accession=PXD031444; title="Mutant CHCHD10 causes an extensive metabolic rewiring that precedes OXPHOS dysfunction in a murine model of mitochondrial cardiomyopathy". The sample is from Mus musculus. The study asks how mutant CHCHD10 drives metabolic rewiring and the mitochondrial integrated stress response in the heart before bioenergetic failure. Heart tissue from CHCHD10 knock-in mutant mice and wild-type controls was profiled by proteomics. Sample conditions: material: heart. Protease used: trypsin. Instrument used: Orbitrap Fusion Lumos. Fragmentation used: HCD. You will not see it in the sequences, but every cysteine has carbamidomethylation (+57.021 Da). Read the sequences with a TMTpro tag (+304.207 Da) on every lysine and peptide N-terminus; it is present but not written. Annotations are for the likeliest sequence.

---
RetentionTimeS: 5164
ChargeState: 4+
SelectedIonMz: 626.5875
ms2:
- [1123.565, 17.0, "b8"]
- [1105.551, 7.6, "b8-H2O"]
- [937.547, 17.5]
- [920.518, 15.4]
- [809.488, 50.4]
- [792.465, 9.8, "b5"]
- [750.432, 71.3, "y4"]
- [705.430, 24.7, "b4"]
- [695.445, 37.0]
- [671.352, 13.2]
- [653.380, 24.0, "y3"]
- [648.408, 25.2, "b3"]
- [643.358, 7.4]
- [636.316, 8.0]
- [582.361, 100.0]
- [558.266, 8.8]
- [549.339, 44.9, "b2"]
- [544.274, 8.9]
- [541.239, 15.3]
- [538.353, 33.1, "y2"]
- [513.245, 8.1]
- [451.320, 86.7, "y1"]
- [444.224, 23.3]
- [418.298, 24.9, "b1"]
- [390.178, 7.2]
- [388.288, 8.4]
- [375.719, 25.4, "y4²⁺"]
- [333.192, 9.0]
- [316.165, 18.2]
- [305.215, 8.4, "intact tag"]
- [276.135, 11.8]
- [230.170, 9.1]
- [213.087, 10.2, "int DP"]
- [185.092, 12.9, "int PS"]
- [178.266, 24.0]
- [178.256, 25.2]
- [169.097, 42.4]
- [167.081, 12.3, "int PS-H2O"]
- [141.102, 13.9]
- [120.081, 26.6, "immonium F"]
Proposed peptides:
- IMVGSTDDPSVFSLPDSK, very high
Formula: C98[13C]14H181N21[15N]4O36S | Matched intensity: 49% | Protein: 5'-AMP-activated protein kinase subunit beta-2 (Prkab2, Q6PAM0) | Location: 34-51 | Species: Mus musculus | Order not shown by the fragments: T6-D8, P9-L14